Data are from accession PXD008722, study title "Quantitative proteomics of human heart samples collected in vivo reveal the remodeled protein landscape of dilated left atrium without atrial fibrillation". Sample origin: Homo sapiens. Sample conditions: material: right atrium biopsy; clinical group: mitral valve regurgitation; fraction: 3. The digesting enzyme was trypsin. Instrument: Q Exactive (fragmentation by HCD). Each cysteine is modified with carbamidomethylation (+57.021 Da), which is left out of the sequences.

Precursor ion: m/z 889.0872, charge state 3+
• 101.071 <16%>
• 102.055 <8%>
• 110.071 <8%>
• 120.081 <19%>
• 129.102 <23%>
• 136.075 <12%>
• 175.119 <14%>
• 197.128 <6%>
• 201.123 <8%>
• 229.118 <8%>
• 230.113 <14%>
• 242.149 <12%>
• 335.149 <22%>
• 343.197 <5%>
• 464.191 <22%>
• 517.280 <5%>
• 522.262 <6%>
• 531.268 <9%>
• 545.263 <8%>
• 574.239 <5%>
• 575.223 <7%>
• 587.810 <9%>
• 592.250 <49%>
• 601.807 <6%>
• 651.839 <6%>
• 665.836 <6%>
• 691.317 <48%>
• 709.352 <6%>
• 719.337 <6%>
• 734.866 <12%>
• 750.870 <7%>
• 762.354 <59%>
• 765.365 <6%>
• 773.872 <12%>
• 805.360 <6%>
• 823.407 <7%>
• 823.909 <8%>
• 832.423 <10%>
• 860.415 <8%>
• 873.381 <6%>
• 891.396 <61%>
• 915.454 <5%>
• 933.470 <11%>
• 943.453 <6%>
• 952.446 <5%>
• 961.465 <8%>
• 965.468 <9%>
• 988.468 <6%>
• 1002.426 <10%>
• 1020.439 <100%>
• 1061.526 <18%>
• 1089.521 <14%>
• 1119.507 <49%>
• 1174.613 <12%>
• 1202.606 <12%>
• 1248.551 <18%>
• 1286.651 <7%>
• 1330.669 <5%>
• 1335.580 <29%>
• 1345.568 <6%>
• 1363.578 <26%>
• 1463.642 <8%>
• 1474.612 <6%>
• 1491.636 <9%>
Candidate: KKMESDLTQLQS[+27.9949]EVEEAVQECR (moderate); KKMESDLT[+27.9949]QLQSEVEEAVQECR (very weak)
Localization is not certain.
Observed mass: 2664.240 Da
Annotated peaks (best match): Imm-Q (101.07), Imm-E (102.06), b(2)++ (129.10), y(1) (175.12), internal-DL-CO (201.12), internal-DL (229.12), internal-TQ (230.11), internal-QL (242.15), y(2) (335.15), internal-LTQ (343.20), y(3) (464.19), b(4) (517.28), b(9)-H2O++ (522.26), b(9)++ (531.27), y(4)-H2O (574.24), y(4)-NH3 (575.22), b(10)++ (587.81), y(4) (592.25), b(11)++ (651.84), y(5) (691.32), b(12)++ (709.35), b(6) (719.34), y(6) (762.35), b(13)-NH3++ (765.37), b(13)++ (773.87), b(14)++ (823.41), b(14)++ M+1 (823.91), b(7) (832.42), y(7)-H2O (873.38), y(7) (891.40), b(8)-H2O (915.45), b(8) (933.47), b(16)-H2O++ (943.45), b(16)++ (952.45), y(8)-H2O (1002.43), y(8) (1020.44), b(9) (1061.53), y(9) (1119.51), b(10) (1174.61), y(10) (1248.55), y(11)-H2O (1345.57), y(11) (1363.58), y(12)-NH3 (1474.61), y(12) (1491.64)